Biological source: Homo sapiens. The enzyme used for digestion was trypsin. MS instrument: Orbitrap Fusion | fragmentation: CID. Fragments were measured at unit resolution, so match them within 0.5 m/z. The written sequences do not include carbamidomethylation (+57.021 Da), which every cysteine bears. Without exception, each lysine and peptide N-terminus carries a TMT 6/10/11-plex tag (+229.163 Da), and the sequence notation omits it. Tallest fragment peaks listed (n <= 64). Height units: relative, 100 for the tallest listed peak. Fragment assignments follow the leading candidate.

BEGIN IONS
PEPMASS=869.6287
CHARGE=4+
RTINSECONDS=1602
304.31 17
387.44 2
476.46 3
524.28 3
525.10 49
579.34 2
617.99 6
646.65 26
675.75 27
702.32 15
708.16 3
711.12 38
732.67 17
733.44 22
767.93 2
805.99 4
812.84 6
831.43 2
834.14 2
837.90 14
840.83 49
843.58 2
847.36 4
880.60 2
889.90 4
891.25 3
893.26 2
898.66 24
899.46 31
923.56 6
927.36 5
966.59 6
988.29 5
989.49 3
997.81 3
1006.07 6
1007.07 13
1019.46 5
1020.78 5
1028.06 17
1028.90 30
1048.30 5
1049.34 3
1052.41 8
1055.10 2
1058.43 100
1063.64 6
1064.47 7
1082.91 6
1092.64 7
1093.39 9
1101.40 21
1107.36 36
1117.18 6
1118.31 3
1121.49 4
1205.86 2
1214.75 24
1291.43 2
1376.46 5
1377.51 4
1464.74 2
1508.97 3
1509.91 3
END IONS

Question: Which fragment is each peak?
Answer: y(2) at 304.31; b(4)(2+) at 525.10; y(4) at 579.34; y(8)(2+) at 646.65; b(7)(2+) at 675.75; y(5) at 708.16; y(9)(2+) at 711.12; b(8)(2+) at 732.67; b(9)(2+) at 812.84; y(12)-18(2+) at 831.43; y(12)(2+) at 840.83; b(12)(2+) at 927.36; b(14)-18(2+) at 1019.46; b(14)(2+) at 1028.90; y(16)-18(2+) at 1055.10; b(21)(3+) at 1058.43; b(15)(2+) at 1093.39; b(22)(3+) at 1101.40; y(17)(2+) at 1121.49; y(19)(2+) at 1214.75; b(8) at 1464.74

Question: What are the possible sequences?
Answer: WKCDGEDDCGDGSDEPKEECDER
Chance of being right: 99%

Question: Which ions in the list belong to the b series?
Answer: b4, b7, b8, b9, b12, b14, b15, b21 and b22.

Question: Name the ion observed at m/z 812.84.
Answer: It is b(9)(2+) at m/z 812.84: the first 9 residues (WKCDGEDDC), charge 2+.

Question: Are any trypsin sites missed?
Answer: 2 altogether: after K2 and K17.